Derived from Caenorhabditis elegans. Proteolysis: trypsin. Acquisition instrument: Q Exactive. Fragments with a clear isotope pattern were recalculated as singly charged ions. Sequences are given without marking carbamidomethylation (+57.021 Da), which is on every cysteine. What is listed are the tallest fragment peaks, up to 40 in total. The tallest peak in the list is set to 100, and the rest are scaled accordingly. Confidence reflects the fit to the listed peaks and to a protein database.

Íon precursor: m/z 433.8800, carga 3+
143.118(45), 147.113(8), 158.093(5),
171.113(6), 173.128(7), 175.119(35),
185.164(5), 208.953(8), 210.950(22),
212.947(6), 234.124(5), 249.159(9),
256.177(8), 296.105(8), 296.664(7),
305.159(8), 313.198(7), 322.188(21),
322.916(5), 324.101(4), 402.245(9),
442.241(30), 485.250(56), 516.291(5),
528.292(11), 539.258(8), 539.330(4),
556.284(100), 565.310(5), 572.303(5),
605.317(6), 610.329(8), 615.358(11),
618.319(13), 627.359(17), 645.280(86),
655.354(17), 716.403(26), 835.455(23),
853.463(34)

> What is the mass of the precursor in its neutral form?
1298.618 Da, calculated as (m/z − 1.00728) × 3.

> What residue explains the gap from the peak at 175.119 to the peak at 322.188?
That is a gap of 147.069, so it matches phenylalanine (F) (residue mass 147.068).

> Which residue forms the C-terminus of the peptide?
It is arginine (R).

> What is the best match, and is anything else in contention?
RVGENVCYFR [99%]

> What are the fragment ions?
- 158.09: y1-NH3
- 175.12: y1
- 256.18: b2
- 296.11: internal CY-CO
- 305.16: y2-NH3
- 313.20: b3
- 322.19: y2
- 324.10: internal CY
- 442.24: b4
- 485.25: y3
- 528.29: a5
- 539.26: b5-NH3
- 556.28: b5
- 627.36: a6
- 645.28: y4
- 655.35: b6

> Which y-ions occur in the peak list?
y1, y2, y3 and y4.

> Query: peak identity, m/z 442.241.
Ion: b4. m/z: 442.241. Corresponds to the first 4 residues (RVGE), charge 1+.

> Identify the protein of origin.
Cytosolic carboxypeptidase 1 (ccpp-1, O76373), residues 674 to 683.